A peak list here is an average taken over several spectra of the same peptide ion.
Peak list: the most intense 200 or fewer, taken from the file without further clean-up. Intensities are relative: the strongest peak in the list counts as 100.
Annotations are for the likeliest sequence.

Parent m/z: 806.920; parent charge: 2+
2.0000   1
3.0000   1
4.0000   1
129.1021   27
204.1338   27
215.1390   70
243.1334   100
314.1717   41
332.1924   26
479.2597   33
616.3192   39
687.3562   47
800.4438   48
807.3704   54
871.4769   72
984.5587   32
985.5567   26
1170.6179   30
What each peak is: 243.1334: b2 | 871.4769: y8 | 215.1390: a2 | 800.4438: y7 | 687.3562: y6 | 314.1717: b3 | 616.3192: y5 | 479.2597: y4 | 984.5587: y9 | 1170.6179: y11 | 129.1021: y1-H2O | 204.1338: y2 | 332.1924: y3 | 985.5567: y9 13C
Peptide call: LEAEDALALAHFQGK
Est. probability: 99%
Elemental formula: C72H113N19O23 | Cleavages seen: 11 of 14 | Taxon: Escherichia coli | Order taken from the database: L1-E2, D5-A6, G14-K15

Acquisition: The specimen is from Escherichia coli. For these spectra the fragmentation method was HCD.